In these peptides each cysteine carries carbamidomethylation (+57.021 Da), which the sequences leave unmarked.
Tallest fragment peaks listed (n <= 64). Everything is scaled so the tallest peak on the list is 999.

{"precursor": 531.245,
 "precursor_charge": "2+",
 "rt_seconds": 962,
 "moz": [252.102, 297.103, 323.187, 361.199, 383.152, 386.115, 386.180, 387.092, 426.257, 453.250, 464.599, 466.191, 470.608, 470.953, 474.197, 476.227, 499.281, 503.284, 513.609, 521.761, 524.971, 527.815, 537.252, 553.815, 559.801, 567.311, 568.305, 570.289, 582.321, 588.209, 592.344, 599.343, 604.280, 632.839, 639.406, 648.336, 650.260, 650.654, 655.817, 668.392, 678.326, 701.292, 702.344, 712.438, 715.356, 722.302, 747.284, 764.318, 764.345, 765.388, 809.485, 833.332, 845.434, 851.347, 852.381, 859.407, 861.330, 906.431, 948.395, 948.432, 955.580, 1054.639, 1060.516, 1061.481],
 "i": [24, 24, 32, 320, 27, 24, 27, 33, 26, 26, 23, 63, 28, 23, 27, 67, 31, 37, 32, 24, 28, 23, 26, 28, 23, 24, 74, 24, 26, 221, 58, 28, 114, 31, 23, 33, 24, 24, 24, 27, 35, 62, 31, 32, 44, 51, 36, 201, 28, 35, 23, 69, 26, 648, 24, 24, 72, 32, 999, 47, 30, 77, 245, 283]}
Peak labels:
mz,ion
361.199,y(2)
476.227,y(3)
604.280,y(4)
764.318,y(5)
851.347,y(6)
948.395,y(7)
701.292,b(6)
747.284,y(5)-NH3
833.332,y(6)-H2O
466.191,y(7)-NH3++
1061.481,prec
588.209,PSCQD internal
Candidate sequences:
  IPSCQDWR (confidence 99%)
Bond coverage: 6 of 7
Protein's organism: Mus musculus
Observed mass: 1060.475 Da
Residues whose order the peaks leave open: W7-R8

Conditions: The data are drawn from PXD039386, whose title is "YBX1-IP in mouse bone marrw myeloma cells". Species sampled: Mus musculus. Proteins interacting with YBX1 were immunoprecipitated from total lysate of mouse bone marrow myeloma cells using a YBX1 antibody and identified by mass spectrometry. Conditions of this sample: material: bone marrow myeloma cells; treatment: immunoprecipitation with anti-YBX1 antibody; extract: YBX1 immunoprecipitate, in-gel trypsin digest. The proteins underwent trypsin digestion. Acquisition details: instrument Q Exactive HF, fragmentation CID.